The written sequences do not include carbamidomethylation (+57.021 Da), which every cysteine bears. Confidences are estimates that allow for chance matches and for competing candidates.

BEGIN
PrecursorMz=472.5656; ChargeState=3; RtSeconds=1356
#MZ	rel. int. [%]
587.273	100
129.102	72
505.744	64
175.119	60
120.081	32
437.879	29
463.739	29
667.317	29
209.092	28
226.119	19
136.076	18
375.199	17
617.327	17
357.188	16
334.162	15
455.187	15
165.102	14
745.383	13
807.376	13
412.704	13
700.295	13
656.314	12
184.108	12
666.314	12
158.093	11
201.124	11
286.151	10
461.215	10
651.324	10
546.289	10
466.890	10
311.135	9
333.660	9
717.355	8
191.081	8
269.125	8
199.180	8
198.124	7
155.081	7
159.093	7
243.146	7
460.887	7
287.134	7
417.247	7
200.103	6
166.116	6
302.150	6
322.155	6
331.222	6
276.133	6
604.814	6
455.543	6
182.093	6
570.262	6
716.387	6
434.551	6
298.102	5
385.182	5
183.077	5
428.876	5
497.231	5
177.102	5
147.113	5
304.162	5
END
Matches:
  NKYWSYNERR: 0.99
Modified residues: none; Explained intensity: 37%; Backbone bonds with an ion: 6 of 9; From protein: Matrix metallopeptidase 30 (mmp30, A0A8C4EDA1); Protein positions: 418-427; Taxon: Dicentrarchus labrax; Observed mass: 1414.675 Da
Annotated peaks: 136.08 immonium Y; 158.09 y1-NH3; 159.09 immonium W; 166.12 y2++; 175.12 y1; 226.12 b2-NH3; 243.15 b2; 331.22 y2; 412.70 y6++; 434.55 y9+++; 466.89 p-NH3+++; 497.23 y7-NH3++; 505.74 y7++; 587.27 y8++; 651.32 y9++; 807.38 y6-NH3

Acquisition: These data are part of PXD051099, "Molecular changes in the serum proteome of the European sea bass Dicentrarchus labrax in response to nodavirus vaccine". The biological source of the sample is Dicentrarchus labrax. Experimental condition: material: blood serum. Protease for the digest: trypsin. The instrument was Orbitrap Exploris 480.